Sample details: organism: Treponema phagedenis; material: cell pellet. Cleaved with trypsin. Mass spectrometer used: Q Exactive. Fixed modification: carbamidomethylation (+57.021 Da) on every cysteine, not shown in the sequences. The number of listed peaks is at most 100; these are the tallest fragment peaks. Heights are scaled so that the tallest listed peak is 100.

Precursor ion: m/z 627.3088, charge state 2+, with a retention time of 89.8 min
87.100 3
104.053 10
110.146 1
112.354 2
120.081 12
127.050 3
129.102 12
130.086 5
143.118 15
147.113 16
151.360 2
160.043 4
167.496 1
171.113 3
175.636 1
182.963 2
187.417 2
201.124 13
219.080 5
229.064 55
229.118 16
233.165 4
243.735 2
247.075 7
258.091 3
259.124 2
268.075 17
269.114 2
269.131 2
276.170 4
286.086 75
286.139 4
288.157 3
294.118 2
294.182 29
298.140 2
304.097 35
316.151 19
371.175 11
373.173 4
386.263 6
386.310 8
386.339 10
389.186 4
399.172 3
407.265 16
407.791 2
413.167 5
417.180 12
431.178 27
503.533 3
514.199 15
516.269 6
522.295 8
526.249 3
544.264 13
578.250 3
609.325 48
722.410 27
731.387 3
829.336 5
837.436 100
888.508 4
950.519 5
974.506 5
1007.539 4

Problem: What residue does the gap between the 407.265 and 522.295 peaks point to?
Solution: For a gap of 115.030, the match is aspartate (D), with residue mass 115.027.

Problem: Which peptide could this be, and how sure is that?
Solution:
  (fo)-MSGIDISDLFK, fairly confident

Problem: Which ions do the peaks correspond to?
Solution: 147.113 y1 +K | 294.182 y2 +F | 407.265 y3 +L | 522.295 y4 +D | 609.325 y5 +S | 722.410 y6 +I | 837.436 y7 +D | 950.519 y8 +I | 1007.539 y9 +G | 160.043 b1 +(fo)-M | 247.075 b2 +S | 304.097 b3 +G | 417.180 b4 +I | 129.102 y1-H2O | 130.086 y1-NH3 | 276.170 y2-H2O | 229.064 b2-H2O | 286.086 b3-H2O | 399.172 b4-H2O | 514.199 b5-H2O | 829.336 b8-H2O | 219.080 a2 | 389.186 a4 | 143.118 internal GI-CO | 171.113 internal GI | 201.124 internal IS | 229.118 internal ID | 286.139 internal GID | 298.140 internal DIS-H2O | 316.151 internal DIS | 373.173 internal SGID | 431.178 internal DISD | 104.053 imm(M) | 120.081 imm(F)

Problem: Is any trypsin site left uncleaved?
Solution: None present.